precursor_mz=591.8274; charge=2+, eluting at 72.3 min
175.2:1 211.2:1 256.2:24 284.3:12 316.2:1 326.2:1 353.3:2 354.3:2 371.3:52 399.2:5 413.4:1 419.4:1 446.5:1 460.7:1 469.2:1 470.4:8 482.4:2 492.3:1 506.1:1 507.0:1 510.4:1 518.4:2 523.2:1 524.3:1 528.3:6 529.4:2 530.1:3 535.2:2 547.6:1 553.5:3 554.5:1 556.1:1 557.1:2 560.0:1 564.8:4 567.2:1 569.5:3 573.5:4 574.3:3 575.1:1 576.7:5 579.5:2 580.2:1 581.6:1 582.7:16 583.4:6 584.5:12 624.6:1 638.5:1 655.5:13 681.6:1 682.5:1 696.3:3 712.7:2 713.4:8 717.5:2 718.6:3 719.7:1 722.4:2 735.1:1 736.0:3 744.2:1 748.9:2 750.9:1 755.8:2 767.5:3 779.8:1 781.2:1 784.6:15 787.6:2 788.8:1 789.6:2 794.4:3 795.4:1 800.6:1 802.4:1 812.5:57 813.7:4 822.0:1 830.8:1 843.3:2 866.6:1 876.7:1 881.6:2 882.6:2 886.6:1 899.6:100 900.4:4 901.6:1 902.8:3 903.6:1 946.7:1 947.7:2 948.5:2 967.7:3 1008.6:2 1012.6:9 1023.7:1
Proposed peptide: [Carbamidomethyl]-ILDEANVPVR, 0.80
Identified fragments: 470.4 y4 | 584.5 y5 | 655.5 y6 | 784.6 y7 | 899.6 y8 | 1012.6 y9 | 284.3 b2 | 399.2 b3 | 528.3 b4 | 713.4 b6 | 812.5 b7 | 354.3 y3-NH3 | 767.5 y7-NH3 | 696.3 b6-NH3 | 256.2 y2-H2O or a2 | 371.3 a3 or y3 | 582.7 parent-H2O++ | 529.4 b4 isotope | 813.7 b7 isotope

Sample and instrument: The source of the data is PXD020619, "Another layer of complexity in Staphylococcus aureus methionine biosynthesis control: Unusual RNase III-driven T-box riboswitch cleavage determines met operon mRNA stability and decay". This one is from Staphylococcus aureus subsp. aureus str. Newman. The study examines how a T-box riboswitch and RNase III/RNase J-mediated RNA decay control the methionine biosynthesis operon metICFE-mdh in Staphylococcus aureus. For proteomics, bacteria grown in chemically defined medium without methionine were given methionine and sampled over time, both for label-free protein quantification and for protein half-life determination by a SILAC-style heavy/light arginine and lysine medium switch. The sample: strain: Newman; material: cells; medium: chemically defined medium without methionine; treatment: methionine addition after methionine deprivation; dose: 10 mM methionine; time: 240 min after methionine addition; method: Orbitrap Elite, label-free. The digest was prepared with trypsin. For these spectra the fragmentation method was CID. Fragments were measured at unit resolution, so match them within 0.5 m/z.